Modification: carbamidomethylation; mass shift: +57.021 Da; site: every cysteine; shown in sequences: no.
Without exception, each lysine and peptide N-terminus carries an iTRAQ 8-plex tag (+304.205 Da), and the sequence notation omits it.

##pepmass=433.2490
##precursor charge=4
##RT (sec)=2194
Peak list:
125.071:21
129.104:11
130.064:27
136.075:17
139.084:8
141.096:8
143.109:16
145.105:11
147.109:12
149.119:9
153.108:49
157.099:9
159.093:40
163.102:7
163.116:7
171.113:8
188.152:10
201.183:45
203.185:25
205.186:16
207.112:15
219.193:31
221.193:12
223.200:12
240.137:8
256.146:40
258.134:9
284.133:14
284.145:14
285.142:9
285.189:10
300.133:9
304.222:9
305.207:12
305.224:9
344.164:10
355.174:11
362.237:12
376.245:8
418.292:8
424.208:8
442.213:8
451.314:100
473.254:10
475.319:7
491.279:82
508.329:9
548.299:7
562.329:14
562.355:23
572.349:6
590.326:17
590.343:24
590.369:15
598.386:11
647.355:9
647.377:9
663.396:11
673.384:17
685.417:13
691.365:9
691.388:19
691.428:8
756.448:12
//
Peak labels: 159.093 Imm-W | 355.174 PWA internal | 451.314 y1 | 491.279 b2 | 562.355 a3 | 590.343 b3 | 598.386 y2 | 663.396 a4 | 673.384 b4-H2O | 685.417 y3 | 691.388 b4 | 756.448 y4
Interpretation: EGVTPWASFK - near certain, 99%
Elemental formula: C67[13C]14H124N18[15N]2O21
Theoretical neutral mass: 1728.9660 Da
Precursor error: +0.5 ppm
Explained intensity: 34%
Backbone bonds with an ion: 7 of 9
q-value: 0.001
Order not fixed by the main ion series: E1-G2, P5-W6

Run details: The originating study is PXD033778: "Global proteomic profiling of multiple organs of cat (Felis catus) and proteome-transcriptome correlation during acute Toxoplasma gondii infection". Material from Felis catus was analysed. Sample conditions: time: 7 days post-infection. Digestion: trypsin. Note that the instrument was TripleTOF 5600.